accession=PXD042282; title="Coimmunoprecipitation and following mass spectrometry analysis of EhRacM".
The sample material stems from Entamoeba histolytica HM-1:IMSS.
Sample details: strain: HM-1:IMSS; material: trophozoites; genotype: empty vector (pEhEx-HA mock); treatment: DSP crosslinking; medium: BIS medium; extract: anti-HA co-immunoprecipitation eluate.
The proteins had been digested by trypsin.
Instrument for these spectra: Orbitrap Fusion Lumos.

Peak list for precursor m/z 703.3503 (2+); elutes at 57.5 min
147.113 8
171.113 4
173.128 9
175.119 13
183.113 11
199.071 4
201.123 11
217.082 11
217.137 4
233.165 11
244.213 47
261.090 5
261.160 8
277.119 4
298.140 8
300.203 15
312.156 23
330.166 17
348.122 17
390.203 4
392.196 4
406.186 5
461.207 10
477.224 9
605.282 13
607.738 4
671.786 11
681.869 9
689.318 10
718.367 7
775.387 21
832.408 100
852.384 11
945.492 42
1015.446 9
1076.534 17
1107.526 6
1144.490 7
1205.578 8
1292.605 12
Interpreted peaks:
ion	m/z
y1	175.119
y3	406.186
y4	477.224
y5	605.282
y6	718.367
y7	775.387
y8	832.408
y9	945.492
y10	1076.534
y11	1205.578
y12	1292.605
b2	201.123
b3	330.166
b4	461.207
b2-H2O	183.113
b3-H2O	312.156
a2	173.128
internal LG	171.113
internal SE-H2O	199.071
internal SE	217.082
internal EM	261.090
internal SEM	348.122
Candidate peptides:
  ISEMLGGLQAC[+57.0215]AR [0.99]
Modifications: carbamidomethylation on C11 | Matched intensity: 67% | Bonds covered: 11 of 12 | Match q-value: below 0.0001 | Protein: Myosin heavy chain (EHI_110180, C4LU72) | Protein positions: 807-819 | Precursor neutral mass: 1404.686 Da